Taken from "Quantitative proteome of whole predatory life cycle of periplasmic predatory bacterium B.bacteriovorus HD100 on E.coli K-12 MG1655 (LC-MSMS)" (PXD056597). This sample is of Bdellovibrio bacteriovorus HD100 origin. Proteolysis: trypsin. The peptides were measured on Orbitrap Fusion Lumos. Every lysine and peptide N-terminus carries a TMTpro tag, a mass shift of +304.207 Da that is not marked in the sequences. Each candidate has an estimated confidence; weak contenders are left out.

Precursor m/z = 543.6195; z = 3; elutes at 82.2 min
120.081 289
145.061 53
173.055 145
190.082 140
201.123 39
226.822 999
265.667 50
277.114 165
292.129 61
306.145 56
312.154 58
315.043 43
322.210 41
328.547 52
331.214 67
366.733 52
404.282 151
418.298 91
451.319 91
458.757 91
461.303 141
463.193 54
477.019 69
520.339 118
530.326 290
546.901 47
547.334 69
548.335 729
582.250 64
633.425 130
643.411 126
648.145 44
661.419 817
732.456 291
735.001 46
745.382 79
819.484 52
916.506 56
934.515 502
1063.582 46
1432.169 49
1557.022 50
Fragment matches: y2 +GN 190.082, y3 +S 277.114, y6 +TGF 582.250, b1 +V 404.282, b2 +G 461.303, b3 +S 548.335, b4 +L 661.419, b5 +A 732.456, b6 +S 819.484, b7 +D 934.515, y2-17 173.055, y5-18 463.193, b3-18 530.326, b4-18 643.411, b7-18 916.506, a3 520.339, a4 633.425, internal-GS 145.061, internal-SL 201.123, internal-GFS 292.129, internal-TGF 306.145, imm F 120.081
Top hit: VGSLASDITGFSGN (prob. 99%)
Modified residues: only the fixed ones
Chemical formula: C64[13C]7H114N16[15N]2O25
Precursor error: -0.7 ppm
Matched intensity: 68%
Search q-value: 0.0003
Species: Bdellovibrio bacteriovorus
Residues the ladder does not order: T9-F11, G13-N14